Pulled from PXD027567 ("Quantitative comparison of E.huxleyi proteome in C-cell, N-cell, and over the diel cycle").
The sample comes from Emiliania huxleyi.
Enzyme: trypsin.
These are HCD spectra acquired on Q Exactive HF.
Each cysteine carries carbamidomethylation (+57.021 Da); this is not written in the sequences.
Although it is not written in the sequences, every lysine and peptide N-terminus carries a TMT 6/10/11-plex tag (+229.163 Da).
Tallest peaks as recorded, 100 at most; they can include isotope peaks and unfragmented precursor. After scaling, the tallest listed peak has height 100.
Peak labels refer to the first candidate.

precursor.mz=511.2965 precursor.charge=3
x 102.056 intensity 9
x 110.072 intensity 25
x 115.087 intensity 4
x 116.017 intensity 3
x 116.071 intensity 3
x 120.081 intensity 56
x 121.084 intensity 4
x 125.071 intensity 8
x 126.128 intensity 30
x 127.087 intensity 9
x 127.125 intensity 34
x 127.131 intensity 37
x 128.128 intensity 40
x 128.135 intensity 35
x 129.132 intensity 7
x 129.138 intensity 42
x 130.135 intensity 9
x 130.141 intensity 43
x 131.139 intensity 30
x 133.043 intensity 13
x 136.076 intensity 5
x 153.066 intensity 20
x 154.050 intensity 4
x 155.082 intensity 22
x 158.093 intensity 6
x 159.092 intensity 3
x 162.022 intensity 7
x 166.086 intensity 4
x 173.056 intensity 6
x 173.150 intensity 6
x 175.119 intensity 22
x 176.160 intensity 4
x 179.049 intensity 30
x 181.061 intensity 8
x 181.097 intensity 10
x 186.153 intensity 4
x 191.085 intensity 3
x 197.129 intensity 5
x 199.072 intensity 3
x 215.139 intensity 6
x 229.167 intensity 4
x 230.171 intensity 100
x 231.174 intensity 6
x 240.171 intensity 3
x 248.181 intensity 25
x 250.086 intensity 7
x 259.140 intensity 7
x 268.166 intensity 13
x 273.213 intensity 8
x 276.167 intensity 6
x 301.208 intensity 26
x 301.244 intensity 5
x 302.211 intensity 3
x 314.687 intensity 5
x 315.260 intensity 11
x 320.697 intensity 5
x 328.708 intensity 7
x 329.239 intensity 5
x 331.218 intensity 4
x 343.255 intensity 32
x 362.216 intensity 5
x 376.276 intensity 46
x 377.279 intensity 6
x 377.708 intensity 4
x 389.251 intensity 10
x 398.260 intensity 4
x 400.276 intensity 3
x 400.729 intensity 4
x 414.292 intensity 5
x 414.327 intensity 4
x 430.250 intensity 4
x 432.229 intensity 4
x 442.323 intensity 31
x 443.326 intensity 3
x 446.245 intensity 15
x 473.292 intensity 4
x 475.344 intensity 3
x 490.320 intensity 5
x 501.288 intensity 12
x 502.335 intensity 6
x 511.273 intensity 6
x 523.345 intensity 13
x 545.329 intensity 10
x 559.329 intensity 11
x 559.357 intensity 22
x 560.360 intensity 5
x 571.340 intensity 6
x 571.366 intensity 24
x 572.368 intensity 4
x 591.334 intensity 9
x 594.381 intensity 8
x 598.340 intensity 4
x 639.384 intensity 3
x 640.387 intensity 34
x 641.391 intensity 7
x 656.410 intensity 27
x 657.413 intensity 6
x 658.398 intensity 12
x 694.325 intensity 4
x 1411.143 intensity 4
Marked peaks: imm(E) 102.056, reporter 126.128, reporter 127.125, reporter 127.131, reporter 128.128, reporter 128.135, reporter 129.132, reporter 129.138, reporter 130.135, reporter 130.141, reporter 131.139, y1-NH3 158.093, y1 175.119, cleaved tag 230.171, cleaved tag iso1 231.174, y2-NH3 259.140, internal PGI 268.166, y2 276.167, a1 315.260, y6++ 328.708, b1 343.255, y3 389.251, a2 414.327, b2 442.323, b2 iso1 443.326, y4 502.335, y5 559.357, y5 iso1 560.360, b3 571.366, b3 iso1 572.368, y6-NH3 639.384, b4-H2O 640.387, b4-H2O iso1 641.391, y6 656.410, y6 iso1 657.413, b4 658.398
Match: LVESM[+15.9949]APGIITR
ID confidence: very strong
Molecular formula: C64[13C]4H119N16[15N]O20S
Mass error: +2.2 ppm
Intensity explained: 56%
Precursor neutral mass: 1530.868 Da